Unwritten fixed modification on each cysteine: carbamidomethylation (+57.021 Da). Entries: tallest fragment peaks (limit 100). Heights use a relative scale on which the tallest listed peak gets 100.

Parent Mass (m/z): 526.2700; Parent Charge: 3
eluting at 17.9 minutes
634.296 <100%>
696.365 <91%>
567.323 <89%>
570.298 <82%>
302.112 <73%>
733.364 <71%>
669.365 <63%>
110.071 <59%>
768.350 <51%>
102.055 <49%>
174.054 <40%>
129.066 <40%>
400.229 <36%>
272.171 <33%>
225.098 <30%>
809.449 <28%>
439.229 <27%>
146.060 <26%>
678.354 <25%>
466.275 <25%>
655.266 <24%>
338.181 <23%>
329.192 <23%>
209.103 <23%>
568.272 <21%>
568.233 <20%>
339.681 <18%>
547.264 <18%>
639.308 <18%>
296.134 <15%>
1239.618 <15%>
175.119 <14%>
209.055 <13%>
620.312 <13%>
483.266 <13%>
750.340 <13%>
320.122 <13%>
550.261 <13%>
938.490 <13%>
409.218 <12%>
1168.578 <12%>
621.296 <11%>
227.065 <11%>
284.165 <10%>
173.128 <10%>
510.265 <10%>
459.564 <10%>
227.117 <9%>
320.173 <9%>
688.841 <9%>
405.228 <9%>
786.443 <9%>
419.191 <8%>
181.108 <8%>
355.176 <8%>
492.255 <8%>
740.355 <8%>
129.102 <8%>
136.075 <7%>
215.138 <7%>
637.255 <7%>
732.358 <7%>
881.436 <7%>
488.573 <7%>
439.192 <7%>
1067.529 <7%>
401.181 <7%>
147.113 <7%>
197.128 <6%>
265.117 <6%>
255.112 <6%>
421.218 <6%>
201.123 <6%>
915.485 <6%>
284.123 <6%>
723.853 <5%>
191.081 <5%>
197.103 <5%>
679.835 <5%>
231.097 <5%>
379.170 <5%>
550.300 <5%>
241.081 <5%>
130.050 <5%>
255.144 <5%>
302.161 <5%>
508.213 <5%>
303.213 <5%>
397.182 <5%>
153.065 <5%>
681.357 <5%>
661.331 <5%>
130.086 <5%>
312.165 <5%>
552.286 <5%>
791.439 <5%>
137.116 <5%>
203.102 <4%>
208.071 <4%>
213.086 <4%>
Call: ISHATEELETYRK (near certain, 99%)
Modifications: none
Theoretical neutral mass: 1575.7893 Da
Mass error: -0.7 ppm
Share of listed intensity explained: 45%
Cleavages seen: 12 of 12
Ions assigned:
m/z 147.11: y1
m/z 303.21: y2
m/z 466.28: y3
m/z 567.32: y4
m/z 284.17: y4++
m/z 696.37: y5
m/z 809.45: y6
m/z 405.23: y6++
m/z 938.49: y7
m/z 1067.53: y8
m/z 1168.58: y9
m/z 1239.62: y10
m/z 620.31: y10++
m/z 688.84: y11++
m/z 459.56: y11+++
m/z 732.36: y12++
m/z 488.57: y12+++
m/z 201.12: b2
m/z 338.18: b3
m/z 409.22: b4
m/z 510.27: b5
m/z 639.31: b6
m/z 768.35: b7
m/z 881.44: b8
m/z 129.10: y1-H2O
m/z 130.09: y1-NH3
m/z 550.30: y4-NH3
m/z 678.35: y5-H2O
m/z 339.68: y5-H2O++
m/z 791.44: y6-H2O
m/z 679.84: y11-H2O++
m/z 320.17: b3-H2O
m/z 492.26: b5-H2O
m/z 621.30: b6-H2O
m/z 750.34: b7-H2O
m/z 547.26: b10-H2O++
m/z 173.13: a2
m/z 740.36: a7
m/z 296.13: internal SHA
m/z 397.18: internal SHAT
m/z 421.22: internal TYR
m/z 439.19: internal HATE
m/z 550.26: internal ETYR
m/z 102.06: immonium E
m/z 110.07: immonium H
m/z 136.08: immonium Y

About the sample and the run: The analysed material came from Homo sapiens. Proteolysis: trypsin. The fragmentation method was HCD.